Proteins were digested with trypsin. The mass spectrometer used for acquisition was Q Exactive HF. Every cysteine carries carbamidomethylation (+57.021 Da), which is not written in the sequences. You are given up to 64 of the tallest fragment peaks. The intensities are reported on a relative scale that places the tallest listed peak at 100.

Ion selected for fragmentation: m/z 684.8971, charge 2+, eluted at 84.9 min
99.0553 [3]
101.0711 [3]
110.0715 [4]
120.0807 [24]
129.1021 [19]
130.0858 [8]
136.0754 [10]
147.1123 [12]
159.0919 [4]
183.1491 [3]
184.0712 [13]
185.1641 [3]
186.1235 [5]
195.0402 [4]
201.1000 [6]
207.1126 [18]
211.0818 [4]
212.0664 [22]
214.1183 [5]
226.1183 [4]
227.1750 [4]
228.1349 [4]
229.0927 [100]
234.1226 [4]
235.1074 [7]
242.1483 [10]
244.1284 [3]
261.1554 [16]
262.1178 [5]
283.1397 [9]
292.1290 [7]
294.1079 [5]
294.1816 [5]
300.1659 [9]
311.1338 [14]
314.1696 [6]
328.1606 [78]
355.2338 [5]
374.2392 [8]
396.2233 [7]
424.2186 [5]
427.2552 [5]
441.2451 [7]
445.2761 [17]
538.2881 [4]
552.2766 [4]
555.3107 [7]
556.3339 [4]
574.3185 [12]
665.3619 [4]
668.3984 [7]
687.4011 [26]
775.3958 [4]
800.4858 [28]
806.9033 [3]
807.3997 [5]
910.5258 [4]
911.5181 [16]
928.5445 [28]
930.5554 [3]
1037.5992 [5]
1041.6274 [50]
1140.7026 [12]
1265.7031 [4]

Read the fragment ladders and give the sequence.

Precursor at m/z 684.8971 and 2+, hence neutral mass 1367.780 Da.

Take water plus a proton (19.018) as the start and read the y series from the C-terminus:
y1 147.1123: +128.0945 = K
y2 261.1554: +114.0431 = N
y3 374.2392: +113.0838 = L/I
y4 445.2761: +71.0369 = A
y5 574.3185: +129.0424 = E
y6 687.4011: +113.0826 = L/I
y7 800.4858: +113.0847 = L/I
y8 928.5445: +128.0587 = Q
y9 1041.6274: +113.0829 = L/I
y10 1140.7026: +99.0752 = V
Going from the last y ion to the whole peptide (MH+): 228.08 = a gap (could be M + P, or N + N, in either order)

The b series is read from the N-terminus and starts from a proton (1.007):
b2 229.0927: +228.0854 = a gap (could be M + P, or N + N, in either order)
b3 328.1606: +99.0679 = V
b4 441.2451: +113.0845 = L/I

Together the steps give (228.0854 Da)VLQLLEALNK, with each open stretch written as its mass. L is written for L/I.

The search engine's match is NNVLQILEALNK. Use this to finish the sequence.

The gap of 228.0854 is NN, calculated 228.086.
Whole peptide: calculated 1367.777 Da, measured 1367.780.

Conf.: confident, 99%
Annotated peaks: b2 (229.0927) | b3 (328.1606) | y9 (1041.6274) | y8 (928.5445) | y7 (800.4858) | y6 (687.4011) | b2-NH3 (212.0664) | y1-H2O (129.1021) | y4 (445.2761) | y8-NH3 (911.5181) | y2 (261.1554) | b3-NH3 (311.1338) | y5 (574.3185) | y10 (1140.7026) | y1 (147.1123) | internal LQ (242.1483) | a3 (300.1659) | y3 (374.2392) | y1-NH3 (130.0858) | b4 (441.2451) | internal LEA (314.1696) | a2 (201.1000) | internal ILEA (427.2552) | internal NV (214.1183) | internal NV-CO (186.1235) | b4-NH3 (424.2186) | internal LQI (355.2338) | internal IL (227.1750) | internal LN (228.1349) | b2-H2O (211.0818) | b5-NH3 (552.2766) | y8-H2O (910.5258) | b6-NH3 (665.3619) | Q immonium (101.0711) | y2-NH3 (244.1284)